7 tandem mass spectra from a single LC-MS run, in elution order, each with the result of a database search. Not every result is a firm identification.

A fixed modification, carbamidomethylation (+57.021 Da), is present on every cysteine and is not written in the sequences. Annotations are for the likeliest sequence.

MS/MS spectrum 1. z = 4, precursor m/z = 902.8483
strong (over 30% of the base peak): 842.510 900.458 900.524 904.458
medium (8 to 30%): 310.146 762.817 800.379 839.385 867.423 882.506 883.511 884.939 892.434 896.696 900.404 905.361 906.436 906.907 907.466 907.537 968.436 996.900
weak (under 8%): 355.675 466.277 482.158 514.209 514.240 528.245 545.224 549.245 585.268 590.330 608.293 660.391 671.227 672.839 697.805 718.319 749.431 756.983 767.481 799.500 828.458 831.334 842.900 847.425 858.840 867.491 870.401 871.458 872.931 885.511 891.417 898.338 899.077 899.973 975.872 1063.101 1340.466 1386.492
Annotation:
m/z 466.28: y3 +YRK
m/z 355.68: y5(2+) +ED
m/z 839.39: y6 +E
m/z 968.44: y7 +E
m/z 549.25: y8(2+) +E
m/z 756.98: y18(3+)
m/z 482.16: b5
m/z 1340.47: b13
m/z 975.87: b18-NH3(2+)
m/z 898.34: precursor-H2O(4+)
Assignment: GDDHGPTDEGDEDFQSHQDNGEEEEEEDYRK
How sure: weak, 60%
Close rivals: something else - weak, 40%

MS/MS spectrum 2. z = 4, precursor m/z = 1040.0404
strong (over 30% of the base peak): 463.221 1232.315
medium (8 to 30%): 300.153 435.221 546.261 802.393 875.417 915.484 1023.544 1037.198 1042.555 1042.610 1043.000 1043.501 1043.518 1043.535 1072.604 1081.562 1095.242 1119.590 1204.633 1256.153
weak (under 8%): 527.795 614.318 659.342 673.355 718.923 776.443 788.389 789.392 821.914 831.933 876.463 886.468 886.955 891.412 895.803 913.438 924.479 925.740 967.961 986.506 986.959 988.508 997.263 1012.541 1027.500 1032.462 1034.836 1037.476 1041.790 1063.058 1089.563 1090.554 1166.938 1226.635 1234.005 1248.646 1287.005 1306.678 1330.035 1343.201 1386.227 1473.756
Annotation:
m/z 546.26: y4
m/z 659.34: y5 +I
m/z 788.39: y6 +E
m/z 875.42: y7 +S
m/z 988.51: y8 +L
m/z 1089.56: y9 +T
m/z 1473.76: y13
m/z 1248.65: y23(2+)
m/z 1081.56: y30(3+)
m/z 1232.32: y34(3+)
m/z 300.15: b3 +VAE
m/z 463.22: b4 +Y
m/z 673.36: b6 +PL
m/z 802.39: b7 +E
m/z 915.48: b8 +L
m/z 1012.54: b9 +P
m/z 1023.54: b29(3+)
m/z 1166.94: b33(3+)
m/z 1204.63: b34(3+) +I
m/z 435.22: a4
Assignment: VAEYPLELPSHPAEKPLESKPGSNLPSSITLSEIQQDR
How sure: strong, 90%
Close rivals: none
Modified residues: none
Chemical formula: C183H294N48O62
Bonds covered: 14 of 37
Order not shown by the fragments: V1-E3, P5-L6, S10-K15, P16-L25, P26-I29, Q35-R38

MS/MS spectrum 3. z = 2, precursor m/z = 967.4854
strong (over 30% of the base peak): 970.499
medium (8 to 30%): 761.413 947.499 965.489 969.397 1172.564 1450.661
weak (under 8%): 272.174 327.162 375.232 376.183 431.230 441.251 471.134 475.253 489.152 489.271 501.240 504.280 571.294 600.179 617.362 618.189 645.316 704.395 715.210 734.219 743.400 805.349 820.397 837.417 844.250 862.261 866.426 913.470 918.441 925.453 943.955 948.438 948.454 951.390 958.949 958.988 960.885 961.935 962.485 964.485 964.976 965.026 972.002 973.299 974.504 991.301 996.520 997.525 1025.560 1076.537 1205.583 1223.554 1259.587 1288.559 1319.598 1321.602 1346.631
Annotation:
m/z 1172.56: y10
m/z 1259.59: y11 +S
m/z 1346.63: y12 +S
m/z 837.42: y15(2+) +DIV
m/z 376.18: b3 +LFD
m/z 489.27: b4 +I
m/z 1025.56: b10-H2O
m/z 958.99: precursor-NH3(2+)
Assignment: LFDIVSSPLASFHESER
How sure: strong, 90%
Close rivals: none
Modified residues: none
Chemical formula: C87H132N22O28
Bonds covered: 6 of 16
Order not shown by the fragments: L1-F2, P8-R17

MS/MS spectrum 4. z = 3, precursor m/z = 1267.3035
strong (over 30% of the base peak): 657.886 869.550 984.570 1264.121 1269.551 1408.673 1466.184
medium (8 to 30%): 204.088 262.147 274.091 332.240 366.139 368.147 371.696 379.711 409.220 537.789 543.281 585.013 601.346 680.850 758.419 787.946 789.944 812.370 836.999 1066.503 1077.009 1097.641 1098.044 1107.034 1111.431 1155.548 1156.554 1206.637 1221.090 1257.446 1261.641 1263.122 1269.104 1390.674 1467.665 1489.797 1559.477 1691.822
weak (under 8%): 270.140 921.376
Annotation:
m/z 869.55: y8
m/z 984.57: y9 +D
m/z 1097.64: y10 +L
m/z 543.28: b5
m/z 1390.67: b13
m/z 1107.03: b21(2+)
m/z 1156.55: b22(2+) +V
m/z 1221.09: b23(2+) +E
m/z 1408.67: b26(2+) +DFL
m/z 1466.18: b27(2+) +D
m/z 1691.82: b31(2+)
m/z 1261.64: precursor-NH3(3+)
Assignment: TLEAQLEDSTSSKPEPVDDVAVEDFLDPQLLSALK
How sure: strong, 90%
Close rivals: none
Modified residues: none
Chemical formula: C166H267N39O62
Bonds covered: 9 of 34
Order not shown by the fragments: T1-Q5, L6-K13, P14-A21, D24-F25, P28-L31, S32-K35

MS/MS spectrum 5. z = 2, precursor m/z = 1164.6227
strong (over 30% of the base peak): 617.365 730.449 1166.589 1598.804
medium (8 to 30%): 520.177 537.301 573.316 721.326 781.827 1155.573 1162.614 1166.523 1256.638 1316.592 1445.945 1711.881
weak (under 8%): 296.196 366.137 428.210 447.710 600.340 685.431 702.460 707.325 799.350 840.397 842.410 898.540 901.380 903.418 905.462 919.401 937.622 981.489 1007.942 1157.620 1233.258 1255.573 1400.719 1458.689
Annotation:
m/z 919.40: y8
m/z 1598.80: y15
m/z 1711.88: y16 +L
m/z 617.37: b5
m/z 730.45: b6 +L
m/z 898.54: b8 +PA
m/z 600.34: b5-NH3
Assignment: YLQLVLPAILDGLADENESVR
How sure: weak, 60%
Close rivals: something else - weak, 40%

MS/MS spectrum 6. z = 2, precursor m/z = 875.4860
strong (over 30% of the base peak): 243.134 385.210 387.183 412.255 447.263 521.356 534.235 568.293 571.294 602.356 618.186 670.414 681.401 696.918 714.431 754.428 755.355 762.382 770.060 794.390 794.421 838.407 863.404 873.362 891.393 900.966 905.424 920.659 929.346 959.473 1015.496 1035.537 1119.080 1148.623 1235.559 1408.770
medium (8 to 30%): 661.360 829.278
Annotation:
m/z 534.24: y4
m/z 794.39: y6 +FL
m/z 1035.54: y8 +LQ
m/z 1148.62: y9 +I
m/z 1408.77: y11 +FL
m/z 754.43: y12(2+) +V
m/z 243.13: b2 +EL
m/z 602.36: b5 +VFL
m/z 387.18: y3-H2O
m/z 905.42: y7-NH3
Assignment: ELVFLILQFLEEEK
How sure: strong, 90%
Close rivals: none
Modified residues: none
Chemical formula: C84H132N16O24
Bonds covered: 6 of 13
Order not shown by the fragments: E1-L2, F4-L5, L7-Q8, F9-L10, E11-K14

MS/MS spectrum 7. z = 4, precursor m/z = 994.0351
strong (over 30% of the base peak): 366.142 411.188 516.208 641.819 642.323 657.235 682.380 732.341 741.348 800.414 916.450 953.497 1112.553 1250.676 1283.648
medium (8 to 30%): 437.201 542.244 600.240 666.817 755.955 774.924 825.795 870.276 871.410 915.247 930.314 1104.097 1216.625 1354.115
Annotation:
m/z 800.41: y6
m/z 641.82: y10(2+)
m/z 542.24: b5
m/z 953.50: b9
m/z 1250.68: b12 +PTV
Assignment: LPDSEIGQIPTVIFGTVNGVIGVIASLPQEQYTFLEK
How sure: weak, 60%
Close rivals: something else - weak, 40%

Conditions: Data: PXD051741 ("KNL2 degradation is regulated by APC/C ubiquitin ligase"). Organism(s): Arabidopsis thaliana. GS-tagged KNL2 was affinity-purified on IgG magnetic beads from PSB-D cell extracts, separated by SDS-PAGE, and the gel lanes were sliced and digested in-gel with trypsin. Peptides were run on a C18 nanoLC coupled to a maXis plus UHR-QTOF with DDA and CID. Sample details: extract: IgG bead affinity purification, in-gel tryptic digest. Peptides were produced with trypsin as the protease. Spectrometer: maXis.